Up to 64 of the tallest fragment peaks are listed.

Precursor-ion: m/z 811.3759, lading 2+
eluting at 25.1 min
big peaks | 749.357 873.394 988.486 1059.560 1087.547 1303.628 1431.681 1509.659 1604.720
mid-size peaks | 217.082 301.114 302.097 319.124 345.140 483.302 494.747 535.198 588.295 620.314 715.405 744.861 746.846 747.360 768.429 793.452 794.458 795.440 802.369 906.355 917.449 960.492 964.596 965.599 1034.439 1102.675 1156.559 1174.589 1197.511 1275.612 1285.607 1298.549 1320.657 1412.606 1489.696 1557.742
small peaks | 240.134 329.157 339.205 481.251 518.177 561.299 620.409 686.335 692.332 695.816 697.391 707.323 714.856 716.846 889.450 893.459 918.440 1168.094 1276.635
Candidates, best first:
* GRDKYEPAAVSEQGD - 0.99
Formula: C67H104N20O27 | Precursor mass error: -0.5 ppm | Bond coverage: 10 of 14 | Species: Homo sapiens | Observed mass: 1620.737 Da
Peaks accounted for: int. SE 217.082, int. PAA 240.134, y3-H2O 301.114, y3-NH3 302.097, y3 319.124, b3 329.157, int. PAAV 339.205, int. SEQ 345.140, b9^2+ 494.747, y5-NH3 518.177, y5 535.198, b5 620.314, y13-H2O^2+ 695.816, b14^2+ 744.861, b6 749.357, prec-H2O^2+ 802.369, y9 873.394, a8 889.450, b8 917.449, a9 960.492, b9 988.486, a10 1059.560, b10 1087.547, b11 1174.589, b12-H2O 1285.607, b12 1303.628, b13 1431.681

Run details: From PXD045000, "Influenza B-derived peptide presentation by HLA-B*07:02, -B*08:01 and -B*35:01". Source organism: Homo sapiens. Recorded for this sample: strain: C1R.B*07:02; material: B-lymphoblastoid cells; genotype: transfected with HLA-B*07:02; treatment: uninfected; extract: HLA class I peptides immunopurified with W6/32 antibody; fraction: pool 7. Protease treatment was omitted before the peptides were measured. Acquired on Q Exactive.